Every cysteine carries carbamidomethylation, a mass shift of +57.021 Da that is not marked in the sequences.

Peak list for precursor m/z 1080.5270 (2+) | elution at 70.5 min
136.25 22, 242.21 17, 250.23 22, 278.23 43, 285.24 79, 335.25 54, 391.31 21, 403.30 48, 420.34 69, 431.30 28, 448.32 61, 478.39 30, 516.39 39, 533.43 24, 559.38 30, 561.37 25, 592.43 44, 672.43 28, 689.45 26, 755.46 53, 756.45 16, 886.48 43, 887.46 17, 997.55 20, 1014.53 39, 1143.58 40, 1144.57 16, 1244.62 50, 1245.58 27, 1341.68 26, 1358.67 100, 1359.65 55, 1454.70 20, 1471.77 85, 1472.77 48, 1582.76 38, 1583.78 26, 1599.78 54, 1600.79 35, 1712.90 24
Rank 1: IGNYLQLNTEQMYNSLMK
Posterior probability: 0.99
Precursor error: +0.2 ppm | Bond coverage: 14 of 17 | Specificity: one end was not made by the enzyme | Order taken from the database: I1-N3, M17-K18
Explained peaks: 136.25 [imm(Y)]; 278.23 [y2]; 285.24 [b3]; 391.31 [y3]; 420.34 [a4]; 431.30 [b4-NH3]; 448.32 [b4]; 478.39 [y4]; 533.43 [a5]; 561.37 [b5]; 592.43 [y5]; 672.43 [b6-NH3]; 689.45 [b6]; 755.46 [y6]; 756.45 [y6 isotope]; 886.48 [y7]; 887.46 [y7 isotope]; 997.55 [y8-NH3]; 1014.53 [y8]; 1143.58 [y9]; 1144.57 [y9 isotope]; 1244.62 [y10]; 1245.58 [y10 isotope]; 1341.68 [y11-NH3]; 1358.67 [y11]; 1359.65 [y11 isotope]; 1454.70 [y12-NH3]; 1471.77 [y12]; 1472.77 [y12 isotope]; 1582.76 [y13-NH3]; 1583.78 [y13-NH3 isotope]; 1599.78 [y13]; 1600.79 [y13 isotope]; 1712.90 [y14]

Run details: Derived from Homo sapiens. Digested with trypsin. Instrument: Orbitrap Fusion; fragmentation: HCD. Low-resolution MS/MS; allow 0.5 m/z on fragment masses.